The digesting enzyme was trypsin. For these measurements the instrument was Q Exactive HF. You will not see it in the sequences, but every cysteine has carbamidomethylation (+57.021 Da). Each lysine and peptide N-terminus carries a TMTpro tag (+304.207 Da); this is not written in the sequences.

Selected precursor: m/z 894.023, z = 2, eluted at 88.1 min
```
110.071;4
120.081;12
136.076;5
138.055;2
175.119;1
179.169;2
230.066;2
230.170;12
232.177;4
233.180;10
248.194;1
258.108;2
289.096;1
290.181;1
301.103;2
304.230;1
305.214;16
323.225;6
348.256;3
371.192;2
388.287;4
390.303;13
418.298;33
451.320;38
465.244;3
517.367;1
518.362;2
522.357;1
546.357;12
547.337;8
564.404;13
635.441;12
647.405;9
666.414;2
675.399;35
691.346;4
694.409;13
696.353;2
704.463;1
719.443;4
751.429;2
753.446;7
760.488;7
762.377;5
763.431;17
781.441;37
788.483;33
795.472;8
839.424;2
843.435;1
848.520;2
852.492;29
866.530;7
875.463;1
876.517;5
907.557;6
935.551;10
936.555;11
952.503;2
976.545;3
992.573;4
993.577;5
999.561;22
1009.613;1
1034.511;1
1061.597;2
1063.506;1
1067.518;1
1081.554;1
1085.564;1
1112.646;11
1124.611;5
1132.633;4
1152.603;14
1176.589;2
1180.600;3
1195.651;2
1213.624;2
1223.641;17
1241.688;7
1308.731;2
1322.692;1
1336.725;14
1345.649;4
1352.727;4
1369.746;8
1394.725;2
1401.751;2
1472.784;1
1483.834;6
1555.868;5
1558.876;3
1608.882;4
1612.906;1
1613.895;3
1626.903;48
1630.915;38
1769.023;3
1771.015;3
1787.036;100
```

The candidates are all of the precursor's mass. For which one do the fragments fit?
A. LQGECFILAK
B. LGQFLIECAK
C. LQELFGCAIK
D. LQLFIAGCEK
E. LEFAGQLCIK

C, that is, LQELFGCAIK. Matches (b and y ions) = 9 for A, 5 for B, 18 for C, 6 for D and 8 for E.

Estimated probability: 0.99
Ions assigned:
451.320 y1
564.404 y2
635.441 y3
795.472 y4
852.492 y5
999.561 y6
1112.646 y7
1241.688 y8
1369.746 y9
418.298 b1
546.357 b2
675.399 b3
788.483 b4
935.551 b5
992.573 b6
1152.603 b7
1223.641 b8
1336.725 b9
1352.727 y9-NH3
390.303 a1
518.362 a2
647.405 a3
760.488 a4
907.557 a5
1124.611 a7
1195.651 a8
1308.731 a9
1787.036 p
258.108 int QE
289.096 int GCA
371.192 int QEL
120.081 immonium F
305.214 whole tag
936.555 b5 isotope
993.577 b6 isotope